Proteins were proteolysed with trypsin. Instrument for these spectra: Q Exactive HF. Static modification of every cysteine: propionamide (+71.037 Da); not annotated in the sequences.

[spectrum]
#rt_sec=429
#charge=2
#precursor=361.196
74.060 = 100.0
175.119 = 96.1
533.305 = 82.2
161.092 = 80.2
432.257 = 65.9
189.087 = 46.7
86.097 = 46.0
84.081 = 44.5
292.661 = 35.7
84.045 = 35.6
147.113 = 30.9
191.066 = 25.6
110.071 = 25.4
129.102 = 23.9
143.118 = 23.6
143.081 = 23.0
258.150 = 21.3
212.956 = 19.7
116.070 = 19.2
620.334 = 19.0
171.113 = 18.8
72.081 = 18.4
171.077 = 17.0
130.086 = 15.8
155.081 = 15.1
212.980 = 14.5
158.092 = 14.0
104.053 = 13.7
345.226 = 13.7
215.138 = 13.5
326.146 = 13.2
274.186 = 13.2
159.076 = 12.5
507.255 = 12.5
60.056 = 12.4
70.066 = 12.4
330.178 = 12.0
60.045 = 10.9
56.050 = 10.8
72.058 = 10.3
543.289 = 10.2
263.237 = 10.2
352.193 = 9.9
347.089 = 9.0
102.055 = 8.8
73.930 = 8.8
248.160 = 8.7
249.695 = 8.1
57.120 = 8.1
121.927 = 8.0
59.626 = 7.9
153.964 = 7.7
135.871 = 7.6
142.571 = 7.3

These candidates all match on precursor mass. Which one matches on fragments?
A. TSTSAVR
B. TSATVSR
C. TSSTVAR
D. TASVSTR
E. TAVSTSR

Option A, TSTSAVR.

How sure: confident, 99%
Peak labels: a1 at 74.060, y1 at 175.119, y5 at 533.305, a2 at 161.092, y4 at 432.257, b2 at 189.087, internal-AV-CO at 143.118, y5-H2O(2+) at 258.150, y6 at 620.334, internal-AV at 171.113, imm(V) at 72.081, b2-H2O at 171.077, y1-NH3 at 158.092, y3 at 345.226, y2 at 274.186, internal-SA at 159.076, imm(S) at 60.045, parent-H2O(2+) at 352.193